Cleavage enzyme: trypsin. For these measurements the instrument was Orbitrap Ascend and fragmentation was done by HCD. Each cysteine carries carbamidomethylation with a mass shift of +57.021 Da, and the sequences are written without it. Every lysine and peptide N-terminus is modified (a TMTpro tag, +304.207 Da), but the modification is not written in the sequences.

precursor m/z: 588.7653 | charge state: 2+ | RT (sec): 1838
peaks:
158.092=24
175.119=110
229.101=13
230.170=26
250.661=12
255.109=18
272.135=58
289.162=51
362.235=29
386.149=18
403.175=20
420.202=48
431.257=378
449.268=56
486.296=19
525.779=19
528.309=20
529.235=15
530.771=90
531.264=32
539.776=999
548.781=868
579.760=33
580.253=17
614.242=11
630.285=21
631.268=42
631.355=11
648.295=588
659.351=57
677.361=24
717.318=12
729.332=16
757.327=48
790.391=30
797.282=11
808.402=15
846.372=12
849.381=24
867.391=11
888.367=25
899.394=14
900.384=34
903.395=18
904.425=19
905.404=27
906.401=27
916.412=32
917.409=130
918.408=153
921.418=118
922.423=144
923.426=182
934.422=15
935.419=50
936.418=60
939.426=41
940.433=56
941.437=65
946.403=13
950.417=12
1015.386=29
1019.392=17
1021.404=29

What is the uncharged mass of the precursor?
Evaluating 2 × (m/z − 1.00728) gives 1175.516 Da.

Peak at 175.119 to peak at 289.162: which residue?
The spacing comes out at 114.043. That corresponds to asparagine (N), residue mass 114.043.

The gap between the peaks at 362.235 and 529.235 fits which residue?
A difference of 167.000 is observed; it matches serine (S) with phosphorylation, residue mass 166.998.

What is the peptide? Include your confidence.
GS(+79.97)PMMNR
Estimated probability: 99%

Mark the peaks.
y1-NH3 158.092
y1 175.119
internal-PM 229.101
y2-NH3 272.135
y2 289.162
b1 362.235
y3-NH3 403.175
y3 420.202
b2-H3PO4 431.257
b3-H3PO4 528.309
b2 529.235
precursor-H3PO4(2+) 539.776
precursor-H2O(2+) 579.760
precursor-NH3(2+) 580.253
y5-NH3 631.268
y5 648.295
b4-H3PO4 659.351
y6-H3PO4 717.318
a4 729.332
b4 757.327
b5-H3PO4 790.391
y6-H2O 797.282
b5 888.367
b6-H3PO4 904.425

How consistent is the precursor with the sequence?
The calculated m/z comes out at 588.7649, for an error of +0.6 ppm.